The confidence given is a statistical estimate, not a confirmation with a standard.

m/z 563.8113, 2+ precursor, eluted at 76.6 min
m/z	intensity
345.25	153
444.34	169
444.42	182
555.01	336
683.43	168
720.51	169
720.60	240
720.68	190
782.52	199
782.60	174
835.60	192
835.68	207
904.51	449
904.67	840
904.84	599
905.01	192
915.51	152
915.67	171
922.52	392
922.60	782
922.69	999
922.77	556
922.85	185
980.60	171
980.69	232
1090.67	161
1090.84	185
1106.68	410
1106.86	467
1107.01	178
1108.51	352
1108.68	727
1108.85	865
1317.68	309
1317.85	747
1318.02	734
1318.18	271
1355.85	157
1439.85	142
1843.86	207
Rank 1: GFSDYIVVVK
Chance of being right: 90%
Modifications: none
Chemical formula: C54H83N11O15
Calculated mass: 1125.6070 Da
Precursor mass error: +0.9 ppm
Share of listed intensity explained: 19%
Measured neutral mass: 1125.608 Da
Assigned peaks: {"922.69": "y8+", "555.01": "parent-H2O++", "720.60": "y6+", "980.69": "b9+", "835.68": "y7+", "782.52": "b7+", "444.42": "y4+", "683.43": "b6+", "345.25": "y3+"}

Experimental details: Species in the dataset: Mycoplasmoides genitalium G37 and Mycoplasma mycoides subsp. capri str. GM12. Conditions of this sample: strain: JCVI-Syn3A; material: membrane-enriched cell fraction; genotype: synthetic minimal genome; medium: SP4 medium with 3 mg/mL maltose; time: stationary phase; extract: trypsin/Lys-C digest, C18 cleanup. The proteins had been digested by trypsin. Spectrometer: LTQ Orbitrap Velos Pro. Expect fragment mass errors of up to 0.5 m/z.